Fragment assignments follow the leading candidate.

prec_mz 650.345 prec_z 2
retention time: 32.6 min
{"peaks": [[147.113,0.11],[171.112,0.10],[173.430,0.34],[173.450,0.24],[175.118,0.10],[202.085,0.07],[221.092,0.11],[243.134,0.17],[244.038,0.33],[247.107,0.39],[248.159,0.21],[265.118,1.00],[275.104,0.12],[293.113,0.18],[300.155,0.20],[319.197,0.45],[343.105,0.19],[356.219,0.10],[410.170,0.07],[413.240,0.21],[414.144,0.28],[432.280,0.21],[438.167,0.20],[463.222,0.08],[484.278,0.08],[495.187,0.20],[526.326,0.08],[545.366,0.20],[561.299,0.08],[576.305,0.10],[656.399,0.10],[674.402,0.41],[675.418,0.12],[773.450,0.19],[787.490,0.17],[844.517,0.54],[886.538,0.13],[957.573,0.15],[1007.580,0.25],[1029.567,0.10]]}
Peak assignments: 265.12 [a2] | 844.52 [y8] | 319.20 [y3] | 674.40 [y6] | 1007.58 [y9] | 248.16 [y2] | 413.24 [internal GLEL] | 432.28 [y4] | 545.37 [y5] | 300.16 [internal GLE] | 438.17 [b3-H2O] | 495.19 [b4-H2O] | 293.11 [b2] | 787.49 [y7] | 243.13 [internal LE] | 275.10 [b2-H2O] | 147.11 [y1] | 221.09 [internal YG] | 171.11 [internal GL] | 356.22 [internal LEL] | 656.40 [y6-H2O] | 463.22 [internal YGLE]
Ranking:
- EYYGLELIATK [high]
Modified residues: none; Theoretical neutral mass: 1298.6758 Da; Matched intensity: 64%; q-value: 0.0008; Source protein: DNA topoisomerase 3 (topB2, Q185E5); Location: 213-223; Observed mass: 1298.675 Da; Order not fixed by the main ion series: E1-Y2

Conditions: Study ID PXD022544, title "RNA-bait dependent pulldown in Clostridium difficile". Origin (species): Clostridioides difficile 630. Recorded for this sample: strain: 630; material: cell lysate; extract: RNA-bait pull-down eluate (streptavidin beads). For digestion, trypsin was used. Acquisition details: instrument Orbitrap Fusion, fragmentation HCD.